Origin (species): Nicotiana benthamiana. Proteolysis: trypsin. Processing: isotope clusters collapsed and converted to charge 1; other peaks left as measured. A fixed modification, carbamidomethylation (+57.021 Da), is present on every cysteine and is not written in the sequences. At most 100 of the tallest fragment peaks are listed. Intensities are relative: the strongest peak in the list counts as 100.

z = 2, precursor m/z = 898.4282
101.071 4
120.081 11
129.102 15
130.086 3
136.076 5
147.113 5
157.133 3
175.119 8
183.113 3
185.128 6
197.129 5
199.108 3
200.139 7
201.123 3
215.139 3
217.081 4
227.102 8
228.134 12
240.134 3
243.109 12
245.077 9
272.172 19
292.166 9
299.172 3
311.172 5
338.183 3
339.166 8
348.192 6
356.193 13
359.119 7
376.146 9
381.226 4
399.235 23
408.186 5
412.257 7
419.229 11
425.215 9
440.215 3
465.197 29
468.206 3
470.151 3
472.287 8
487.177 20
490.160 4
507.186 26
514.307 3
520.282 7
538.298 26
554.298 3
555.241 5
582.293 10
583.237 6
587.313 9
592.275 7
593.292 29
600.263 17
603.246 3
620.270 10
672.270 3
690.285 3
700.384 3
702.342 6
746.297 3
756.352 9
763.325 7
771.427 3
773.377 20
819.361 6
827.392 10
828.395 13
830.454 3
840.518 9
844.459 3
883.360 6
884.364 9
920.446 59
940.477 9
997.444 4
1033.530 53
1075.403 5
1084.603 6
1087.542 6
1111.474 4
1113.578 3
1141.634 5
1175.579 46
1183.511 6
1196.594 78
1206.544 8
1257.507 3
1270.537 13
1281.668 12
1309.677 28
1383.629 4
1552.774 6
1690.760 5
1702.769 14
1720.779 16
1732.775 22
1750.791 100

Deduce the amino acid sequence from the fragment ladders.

Neutral mass 1794.842 Da (precursor m/z 898.4282, 2+).

y ions read from the C-terminal end; the starting point is water plus a proton (19.018):
y1 175.119: +156.101 = R
y2 272.172: +97.053 = P
y4 472.287: +200.115 = a gap that fits L/I + S, or T + V (order open)
y5 587.313: +115.026 = D
y6 702.342: +115.029 = D
y7 773.377: +71.035 = A
y8 920.446: +147.069 = F
y9 1033.530: +113.084 = L/I
y10 1196.594: +163.064 = Y
y11 1309.677: +113.083 = L/I
The whole peptide (MH+) lies 486.17 above the last y ion, matching a gap that this step does not resolve

With a proton (1.007) as the starting point, the b ladder from the N-terminus reads:
b2 245.077: +244.070 = a gap that fits D + E, or M(+15.99) + P (order open)
b3 359.119: +114.042 = N
b4 487.177: +128.058 = Q
b5 600.263: +113.086 = L/I
b6 763.325: +163.062 = Y

What the steps support is <244.070>NQLYLFADD<200.115>PR; they leave the rest open. Read L as L or I.

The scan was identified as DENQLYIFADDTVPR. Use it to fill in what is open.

244.070 Da is DE, whose residues add up to 244.070.
200.115 Da is TV, whose residues add up to 200.116.
The whole peptide comes to 1794.842 Da, against 1794.842 measured.

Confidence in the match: almost certain
Marked peaks:
* 101.07 = immonium Q
* 120.08 = immonium F
* 136.08 = immonium Y
* 175.12 = y1
* 217.08 = a2
* 245.08 = b2
* 272.17 = y2
* 356.19 = internal NQL
* 359.12 = b3
* 470.15 = b4-NH3
* 472.29 = y4
* 487.18 = b4
* 583.24 = b5-NH3
* 587.31 = y5
* 600.26 = b5
* 702.34 = y6
* 746.30 = b6-NH3
* 756.35 = y7-NH3
* 763.33 = b6
* 773.38 = y7
* 920.45 = y8
* 1033.53 = y9
* 1196.59 = y10
* 1309.68 = y11